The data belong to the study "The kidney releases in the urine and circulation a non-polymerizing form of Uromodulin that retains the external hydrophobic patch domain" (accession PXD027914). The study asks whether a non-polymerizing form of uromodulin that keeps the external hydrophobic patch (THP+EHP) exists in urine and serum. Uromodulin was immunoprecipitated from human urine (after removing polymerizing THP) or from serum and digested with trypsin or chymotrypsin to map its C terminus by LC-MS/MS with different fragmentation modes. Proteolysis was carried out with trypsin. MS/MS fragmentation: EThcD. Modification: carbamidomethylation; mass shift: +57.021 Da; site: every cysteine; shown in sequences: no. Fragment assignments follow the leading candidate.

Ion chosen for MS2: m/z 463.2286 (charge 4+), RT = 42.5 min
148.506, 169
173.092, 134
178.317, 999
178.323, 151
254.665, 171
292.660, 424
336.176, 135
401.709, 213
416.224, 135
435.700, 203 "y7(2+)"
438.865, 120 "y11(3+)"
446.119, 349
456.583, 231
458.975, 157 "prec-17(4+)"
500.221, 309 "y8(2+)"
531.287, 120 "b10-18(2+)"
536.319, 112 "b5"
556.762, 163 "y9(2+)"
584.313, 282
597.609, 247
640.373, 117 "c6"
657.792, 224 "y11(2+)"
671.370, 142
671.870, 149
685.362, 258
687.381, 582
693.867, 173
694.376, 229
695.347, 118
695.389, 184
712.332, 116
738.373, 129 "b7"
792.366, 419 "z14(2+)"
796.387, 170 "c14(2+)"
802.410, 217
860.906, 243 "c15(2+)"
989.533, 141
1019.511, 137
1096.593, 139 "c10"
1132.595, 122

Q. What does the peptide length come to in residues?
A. Length: 16 residues.

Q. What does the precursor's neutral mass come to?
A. With 1.00728 as the proton mass, (m/z − 1.00728) × 4 = 1848.885 Da.

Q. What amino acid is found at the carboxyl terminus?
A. The residue is lysine (K).

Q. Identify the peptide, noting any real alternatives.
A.
1. LHTAISDLEVENHDEK (prob. 0.99)

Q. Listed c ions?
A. c6, c10, c14 and c15.

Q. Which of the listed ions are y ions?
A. y7, y8, y9 and y11.

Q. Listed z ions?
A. z14.

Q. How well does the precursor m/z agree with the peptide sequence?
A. Calc. m/z 463.2286, error 0.0 ppm.